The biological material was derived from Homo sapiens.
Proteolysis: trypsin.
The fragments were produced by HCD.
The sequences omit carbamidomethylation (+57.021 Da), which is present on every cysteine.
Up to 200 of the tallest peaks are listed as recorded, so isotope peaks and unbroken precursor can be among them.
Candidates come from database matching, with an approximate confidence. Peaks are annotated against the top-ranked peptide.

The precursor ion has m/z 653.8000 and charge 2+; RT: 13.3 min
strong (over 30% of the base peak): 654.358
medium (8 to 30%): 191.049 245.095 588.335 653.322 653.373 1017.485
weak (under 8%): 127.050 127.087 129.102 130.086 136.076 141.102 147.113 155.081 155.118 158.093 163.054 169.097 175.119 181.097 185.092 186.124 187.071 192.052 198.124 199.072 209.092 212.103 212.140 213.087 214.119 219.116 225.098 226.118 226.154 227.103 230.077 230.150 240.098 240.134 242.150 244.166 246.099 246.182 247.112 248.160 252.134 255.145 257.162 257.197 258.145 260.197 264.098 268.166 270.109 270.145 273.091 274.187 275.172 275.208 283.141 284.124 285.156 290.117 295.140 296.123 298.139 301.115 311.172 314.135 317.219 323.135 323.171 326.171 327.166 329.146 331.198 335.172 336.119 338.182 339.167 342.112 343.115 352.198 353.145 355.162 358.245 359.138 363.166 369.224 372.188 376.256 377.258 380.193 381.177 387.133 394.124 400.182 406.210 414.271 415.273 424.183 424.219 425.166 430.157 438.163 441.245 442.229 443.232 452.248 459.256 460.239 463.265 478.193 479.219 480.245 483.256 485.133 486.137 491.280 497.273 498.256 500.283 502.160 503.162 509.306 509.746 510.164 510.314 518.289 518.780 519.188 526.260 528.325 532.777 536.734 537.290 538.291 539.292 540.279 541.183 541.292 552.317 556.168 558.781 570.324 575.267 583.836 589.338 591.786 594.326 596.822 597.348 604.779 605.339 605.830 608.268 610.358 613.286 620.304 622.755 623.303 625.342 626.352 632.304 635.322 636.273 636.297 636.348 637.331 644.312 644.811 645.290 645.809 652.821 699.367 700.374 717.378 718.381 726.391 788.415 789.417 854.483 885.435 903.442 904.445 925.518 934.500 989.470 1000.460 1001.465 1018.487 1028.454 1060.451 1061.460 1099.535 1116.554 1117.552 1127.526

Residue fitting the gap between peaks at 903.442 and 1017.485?
The gap is 114.043, which matches asparagine (N), residue mass 114.043.

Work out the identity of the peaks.
129.10 -> y1-H2O; 130.09 -> y1-NH3; 147.11 -> y1; 163.05 -> a1; 185.09 -> int. PD-CO; 186.12 -> int. VN-CO; 187.07 -> int. DA; 191.05 -> b1; 192.05 -> b1 isotope; 209.09 -> int. EP-H2O; 212.14 -> int. TK-H2O; 213.09 -> int. PD; 214.12 -> int. VN; 226.12 -> b2-CH4SO; 227.10 -> int. EP; 230.08 -> int. ND; 230.15 -> int. TK; 257.20 -> y2-H2O; 275.21 -> y2; 290.12 -> b2; 296.12 -> int. PDT-H2O; 298.14 -> int. AEP; 301.12 -> int. NDA; 314.14 -> int. PDT; 329.15 -> int. VND; 358.25 -> y3-H2O; 376.26 -> y3; 377.26 -> y3 isotope; 387.13 -> b3-NH3; 400.18 -> int. VNDA; 430.16 -> int. NDAE; 442.23 -> int. PDTK; 443.23 -> int. PDTK isotope; 491.28 -> y4; 502.16 -> b4-NH3; 503.16 -> b4-NH3 isotope; 519.19 -> b4; 558.78 -> y10^2+; 570.32 -> y5-H2O; 588.34 -> y5; 589.34 -> y5 isotope; 645.29 -> prec-NH3^2+; 699.37 -> y6-H2O; 700.37 -> y6-H2O isotope; 717.38 -> y6; 718.38 -> y6 isotope; 788.42 -> y7; 789.42 -> y7 isotope; 885.44 -> y8-H2O; 903.44 -> y8; 904.45 -> y8 isotope; 1000.46 -> y9-NH3; 1001.47 -> y9-NH3 isotope; 1017.49 -> y9; 1018.49 -> y9 isotope; 1099.54 -> y10-NH3; 1116.55 -> y10; 1117.55 -> y10 isotope

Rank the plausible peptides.
1. [Carbamyl]-M[Oxidation]VNDAEPDTKK 0.99

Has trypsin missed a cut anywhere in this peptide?
1; cleavage was missed after K10.

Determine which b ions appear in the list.
b1, b2 and b4.